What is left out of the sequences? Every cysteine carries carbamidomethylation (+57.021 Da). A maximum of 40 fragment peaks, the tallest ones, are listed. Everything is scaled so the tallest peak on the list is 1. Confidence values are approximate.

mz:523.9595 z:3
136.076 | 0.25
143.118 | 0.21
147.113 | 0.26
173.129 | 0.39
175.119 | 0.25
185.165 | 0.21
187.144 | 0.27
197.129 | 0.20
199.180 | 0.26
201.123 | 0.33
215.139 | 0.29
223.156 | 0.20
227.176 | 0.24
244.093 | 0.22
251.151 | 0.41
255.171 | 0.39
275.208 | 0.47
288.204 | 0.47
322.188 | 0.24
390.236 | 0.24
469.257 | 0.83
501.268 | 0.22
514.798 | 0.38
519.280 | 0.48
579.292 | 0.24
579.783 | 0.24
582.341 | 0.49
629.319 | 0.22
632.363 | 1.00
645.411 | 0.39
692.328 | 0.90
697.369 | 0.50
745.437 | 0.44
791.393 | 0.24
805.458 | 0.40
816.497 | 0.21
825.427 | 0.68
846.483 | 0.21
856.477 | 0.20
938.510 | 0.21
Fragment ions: 147.113 = y1 +K, 275.208 = y2 +K, 390.236 = y3 +D, 519.280 = y4 +E, 632.363 = y5 +I, 251.151 = b2 +HL, 322.188 = b3 +A, 469.257 = b4 +F, 582.341 = b5 +I, 697.369 = b6 +D, 825.427 = b7 +Q, 938.510 = b8 +L, 501.268 = y4-H2O, 856.477 = y7-NH3, 223.156 = a2, 199.180 = int(LI-CO), 227.176 = int(LI), 244.093 = int(DQ)
Interpretation: HLAFIDQLIEDKK, probability 0.99
Formula: C72H116N18O21
Theoretical neutral mass: 1568.8562 Da
Matched intensity: 50%
Bond coverage: 11 of 12
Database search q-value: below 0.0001
Taxon: Homo sapiens
Measured neutral mass: 1568.857 Da
Stretches of unproven order: H1-L2

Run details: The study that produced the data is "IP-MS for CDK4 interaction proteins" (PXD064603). The origin of the sample is Homo sapiens. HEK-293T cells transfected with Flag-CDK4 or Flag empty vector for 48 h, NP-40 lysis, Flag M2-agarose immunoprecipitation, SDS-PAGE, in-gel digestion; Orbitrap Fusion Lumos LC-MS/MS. Sample details: strain: HEK-293T; material: cells; genotype: Flag-CDK4 overexpression; treatment: anti-Flag immunoprecipitation; time: 48 h after transfection; extract: Flag M2-agarose pull-down, SDS-PAGE. Peptides were generated by digestion with trypsin. Peptides were fragmented with HCD and the spectra were recorded on Orbitrap Fusion Lumos.